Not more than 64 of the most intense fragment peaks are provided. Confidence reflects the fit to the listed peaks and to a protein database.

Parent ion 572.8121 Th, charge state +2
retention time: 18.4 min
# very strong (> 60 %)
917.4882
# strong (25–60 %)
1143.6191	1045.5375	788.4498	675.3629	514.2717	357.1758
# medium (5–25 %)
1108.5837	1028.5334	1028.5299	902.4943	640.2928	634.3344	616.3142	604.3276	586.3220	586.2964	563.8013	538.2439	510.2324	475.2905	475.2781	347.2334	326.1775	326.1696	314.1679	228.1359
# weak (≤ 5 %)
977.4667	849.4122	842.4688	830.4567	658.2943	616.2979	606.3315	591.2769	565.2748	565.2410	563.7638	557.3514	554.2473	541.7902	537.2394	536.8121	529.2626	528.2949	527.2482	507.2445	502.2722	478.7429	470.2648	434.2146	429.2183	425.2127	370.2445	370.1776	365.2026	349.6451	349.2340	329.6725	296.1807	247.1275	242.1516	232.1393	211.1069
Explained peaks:
ion	m/z
b2-NH3	211.1069
b2	228.1359
int(EIA)	314.1679
y6-NH3²⁺	329.6725
y3	347.2334
b3	357.1758
b4	470.2648
y4	475.2905
y9-H2O²⁺	514.2717
p-H2O²⁺	563.8013
y5-H2O	586.3220
y5	604.3276
y6	675.3629
y7	788.4498
y8	917.4882
y9-NH3	1028.5299
y9	1045.5375
Peptide: VQEIAEQSLK (confidence 99%)
Modified residues: none
Formula: C49H85N13O18
Theoretical neutral mass: 1143.6136 Da
Precursor mass error: -3.4 ppm
Share of listed intensity explained: 62%
Specificity: one end was not made by the enzyme

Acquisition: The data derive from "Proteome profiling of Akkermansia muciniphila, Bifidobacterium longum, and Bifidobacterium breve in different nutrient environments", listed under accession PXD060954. The sample derives from Akkermansia muciniphila ATCC BAA-835. Sample conditions: strain: ATCC BAA-835; treatment: monoculture; medium: BHI base medium; material: cell pellet; time: 24 h. Proteolysis: trypsin. Data acquired on timsTOF Pro.